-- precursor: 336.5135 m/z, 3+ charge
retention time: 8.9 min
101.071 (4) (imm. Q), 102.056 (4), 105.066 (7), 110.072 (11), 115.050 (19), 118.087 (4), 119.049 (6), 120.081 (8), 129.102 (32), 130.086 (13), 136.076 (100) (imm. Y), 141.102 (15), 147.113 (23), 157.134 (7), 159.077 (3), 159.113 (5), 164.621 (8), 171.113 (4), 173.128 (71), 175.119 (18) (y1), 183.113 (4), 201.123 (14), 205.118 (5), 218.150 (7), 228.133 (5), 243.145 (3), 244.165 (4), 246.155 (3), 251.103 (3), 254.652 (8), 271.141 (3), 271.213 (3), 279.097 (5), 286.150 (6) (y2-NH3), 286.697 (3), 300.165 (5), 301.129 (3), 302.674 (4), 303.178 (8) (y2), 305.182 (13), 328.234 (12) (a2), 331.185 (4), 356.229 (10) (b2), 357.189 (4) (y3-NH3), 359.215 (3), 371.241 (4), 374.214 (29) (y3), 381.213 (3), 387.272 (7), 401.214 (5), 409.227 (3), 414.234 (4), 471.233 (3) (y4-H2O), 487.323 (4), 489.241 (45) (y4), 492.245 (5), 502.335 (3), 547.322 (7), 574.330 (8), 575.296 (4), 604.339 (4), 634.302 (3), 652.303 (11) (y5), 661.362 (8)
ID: K[+114.0429]LYDAQR
Confidence in the match: confident, 99%
Could also be: none close
Formula: C43H70N14O14; Theoretical neutral mass: 1006.5196 Da; Backbone bonds with an ion: 5 of 6; Organism: Arabidopsis thaliana

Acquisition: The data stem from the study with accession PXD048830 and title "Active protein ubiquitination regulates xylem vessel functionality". The sample was obtained from Arabidopsis thaliana. Experimental condition: material: seedling; treatment: dexamethasone (DEX); dose: 10 uM; time: 6 h; medium: Murashige and Skoog medium; extract: ubiquitin remnant (K-ε-GG) peptide immunoprecipitation. Peptides were generated by digestion with trypsin. The fragmentation method was HCD, and the measurements were made on Q Exactive Plus.